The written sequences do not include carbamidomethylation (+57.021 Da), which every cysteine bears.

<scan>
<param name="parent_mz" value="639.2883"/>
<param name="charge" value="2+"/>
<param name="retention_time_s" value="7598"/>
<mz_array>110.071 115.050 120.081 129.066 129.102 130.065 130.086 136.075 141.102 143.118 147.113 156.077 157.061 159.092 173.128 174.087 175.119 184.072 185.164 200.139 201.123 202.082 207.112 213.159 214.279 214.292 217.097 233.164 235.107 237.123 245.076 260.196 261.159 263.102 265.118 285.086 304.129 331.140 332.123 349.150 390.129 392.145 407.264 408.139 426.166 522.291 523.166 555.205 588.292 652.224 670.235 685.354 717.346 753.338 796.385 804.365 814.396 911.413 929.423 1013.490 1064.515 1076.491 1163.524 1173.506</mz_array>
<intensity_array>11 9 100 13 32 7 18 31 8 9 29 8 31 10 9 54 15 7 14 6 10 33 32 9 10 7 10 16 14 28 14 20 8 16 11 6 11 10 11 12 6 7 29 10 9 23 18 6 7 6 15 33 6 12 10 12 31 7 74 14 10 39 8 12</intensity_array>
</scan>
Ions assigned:
m/z 147.11: y1 +K
m/z 260.20: y2 +L
m/z 407.26: y3 +F
m/z 522.29: y4 +D
m/z 685.35: y5 +Y
m/z 814.40: y6 +E
m/z 929.42: y7 +D
m/z 1076.49: y8 +F
m/z 1163.52: y9 +S
m/z 202.08: b2 +NS
m/z 349.15: b3 +F
m/z 129.10: y1-H2O
m/z 130.09: y1-NH3
m/z 796.39: y6-H2O
m/z 911.41: y7-H2O
m/z 184.07: b2-H2O
m/z 331.14: b3-H2O
m/z 332.12: b3-NH3
m/z 174.09: a2
m/z 207.11: SF-CO internal
m/z 217.10: SF-H2O internal
m/z 233.16: FL-CO internal
m/z 235.11: SF internal
m/z 245.08: DE internal
m/z 261.16: FL internal
m/z 263.10: FD internal
m/z 390.13: DEY-H2O internal
m/z 392.15: FDE internal
m/z 408.14: DEY internal
m/z 426.17: YDF internal
m/z 523.17: DEYD internal
m/z 555.21: FDEY internal
m/z 120.08: immonium F
m/z 136.08: immonium Y
Possible identities: {"NSFDEYDFLK": 0.99}
PTMs: none; Chemical formula: C59H80N12O20; Theoretical neutral mass: 1276.5612 Da; Mass error: +0.7 ppm; Explained intensity: 70%; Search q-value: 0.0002; Measured neutral mass: 1276.562 Da; Order not fixed by the main ion series: none

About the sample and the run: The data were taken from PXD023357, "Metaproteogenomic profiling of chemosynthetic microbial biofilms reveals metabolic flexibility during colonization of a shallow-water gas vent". Recorded for this sample: organism: microbial mat metagenome (Epsilon- and Gammaproteobacteria); material: filamentous microbial biofilm; setting: shallow-water marine gas vent, about 3 m depth; extract: total protein, Laemmli buffer and urea, in-gel trypsin digest; method: label-free nanoLC-MS/MS, C18, Q Exactive HF, data-dependent acquisition. Enzymatic digestion was performed using trypsin.